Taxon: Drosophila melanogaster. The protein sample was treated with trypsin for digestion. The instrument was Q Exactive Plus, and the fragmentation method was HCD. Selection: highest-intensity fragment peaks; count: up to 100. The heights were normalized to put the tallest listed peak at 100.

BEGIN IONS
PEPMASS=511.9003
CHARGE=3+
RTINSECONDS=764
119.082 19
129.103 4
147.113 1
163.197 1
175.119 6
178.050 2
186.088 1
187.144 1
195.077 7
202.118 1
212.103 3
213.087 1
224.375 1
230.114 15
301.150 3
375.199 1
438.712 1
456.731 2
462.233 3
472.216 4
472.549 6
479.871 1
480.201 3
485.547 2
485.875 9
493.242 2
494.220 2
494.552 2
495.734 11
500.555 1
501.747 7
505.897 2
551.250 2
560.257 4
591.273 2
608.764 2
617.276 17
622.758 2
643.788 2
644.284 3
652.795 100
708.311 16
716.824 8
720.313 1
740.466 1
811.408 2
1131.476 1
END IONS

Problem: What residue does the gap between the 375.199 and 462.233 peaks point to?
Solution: A residue mass of 87.032, that of serine (S), matches the observed gap of 87.034.

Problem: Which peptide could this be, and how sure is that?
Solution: TQANENREESAER (99%)

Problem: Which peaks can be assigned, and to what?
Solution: {"y1": 175.12, "AN internal": 186.09, "a2": 202.12, "b2-H2O": 212.10, "b2-NH3": 213.09, "b2": 230.11, "b3": 301.15, "y3": 375.20, "y7++": 438.71, "y4": 462.23, "b8++": 472.22, "y8++": 495.73, "parent-H2O+++": 505.90, "y9-H2O++": 551.25, "y9++": 560.26, "y5": 591.27, "y10-NH3++": 608.76, "y10++": 617.28, "y11-H2O++": 643.79, "y11-NH3++": 644.28, "y11++": 652.80, "y12-NH3++": 708.31, "y12++": 716.82, "y6": 720.31}

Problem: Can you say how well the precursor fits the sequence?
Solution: The computed m/z is 511.9011; the error is therefore -1.6 ppm.

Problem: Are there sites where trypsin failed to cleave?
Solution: Missed cleavages: 1; C-terminal to R7.

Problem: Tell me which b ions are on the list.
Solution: b2, b3 and b8.